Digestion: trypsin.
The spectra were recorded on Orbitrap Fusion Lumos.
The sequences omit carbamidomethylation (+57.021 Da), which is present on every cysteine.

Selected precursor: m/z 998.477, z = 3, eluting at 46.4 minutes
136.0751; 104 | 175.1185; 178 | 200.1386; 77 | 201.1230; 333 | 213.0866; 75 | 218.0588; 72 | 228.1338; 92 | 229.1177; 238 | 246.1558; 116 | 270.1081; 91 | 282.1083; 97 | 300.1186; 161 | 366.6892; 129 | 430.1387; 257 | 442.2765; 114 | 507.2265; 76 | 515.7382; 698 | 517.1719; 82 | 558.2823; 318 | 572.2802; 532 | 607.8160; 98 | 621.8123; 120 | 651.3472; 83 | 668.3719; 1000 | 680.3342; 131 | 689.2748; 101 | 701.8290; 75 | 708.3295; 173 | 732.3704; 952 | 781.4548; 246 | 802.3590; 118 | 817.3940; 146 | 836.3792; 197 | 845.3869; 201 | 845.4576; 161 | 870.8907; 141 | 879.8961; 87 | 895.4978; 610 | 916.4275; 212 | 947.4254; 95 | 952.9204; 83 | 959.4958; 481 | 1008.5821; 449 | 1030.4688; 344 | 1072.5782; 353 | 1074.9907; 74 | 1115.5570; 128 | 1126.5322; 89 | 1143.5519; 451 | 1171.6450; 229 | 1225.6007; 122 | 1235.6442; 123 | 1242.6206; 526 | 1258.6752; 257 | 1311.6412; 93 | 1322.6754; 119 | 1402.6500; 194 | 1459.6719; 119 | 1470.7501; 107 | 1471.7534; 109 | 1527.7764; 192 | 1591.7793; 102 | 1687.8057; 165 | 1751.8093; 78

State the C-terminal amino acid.
R (arginine).

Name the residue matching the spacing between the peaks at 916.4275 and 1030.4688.
gap=114.0413; residue=asparagine (N); residue mass=114.0429

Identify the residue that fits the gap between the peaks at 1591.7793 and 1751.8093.
Subtraction gives 160.0300, which matches the residue mass of cysteine (C) with carbamidomethylation (160.0306).

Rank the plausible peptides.
  DLIDNHHANLVCGPDSYLNLPEM[Oxidation]IAR | 99%

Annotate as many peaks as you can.
y1+	175.1185
y2+	246.1558
y6+	732.3704
y6++	366.6892
y7+	845.4576
y8+	959.4958
y9+	1072.5782
y10+	1235.6442
y11+	1322.6754
y14+	1591.7793
y15+	1751.8093
b2+	229.1177
b6+	708.3295
b7+	845.3869
b8+	916.4275
b9+	1030.4688
b9++	515.7382
b10+	1143.5519
b10++	572.2802
b11+	1242.6206
b11++	621.8123
b12+	1402.6500
b12++	701.8290
b13+	1459.6719
b15++	836.3792
b16++	879.8961
b19++	1074.9907
y4-CH4SO+	442.2765
y6-CH4SO+	668.3719
y7-CH4SO+	781.4548
y8-CH4SO+	895.4978
y9-CH4SO+	1008.5821
y10-CH4SO+	1171.6450
y11-CH4SO+	1258.6752
y13-CH4SO+	1470.7501
y14-CH4SO+	1527.7764
y15-CH4SO+	1687.8057
b9-NH3++	507.2265
b10-NH3+	1126.5322
b11-NH3+	1225.6007
b16-H2O++	870.8907
b17-NH3++	952.9204
a2+	201.1230
a6+	680.3342
a7+	817.3940
a10+	1115.5570
internal NL-CO	200.1386
internal PD	213.0866
internal CG	218.0588
internal NL	228.1338
internal GPD	270.1081
internal PDS-H2O	282.1083
internal PDS	300.1186
internal CGPD	430.1387
immonium Y	136.0751
y13-CH4SO+ isotope	1471.7534

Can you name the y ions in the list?
y1, y2, y6, y7, y8, y9, y10, y11, y14 and y15.

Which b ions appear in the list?
b2, b6, b7, b8, b9, b10, b11, b12, b13, b15, b16 and b19.

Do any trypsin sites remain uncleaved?
None.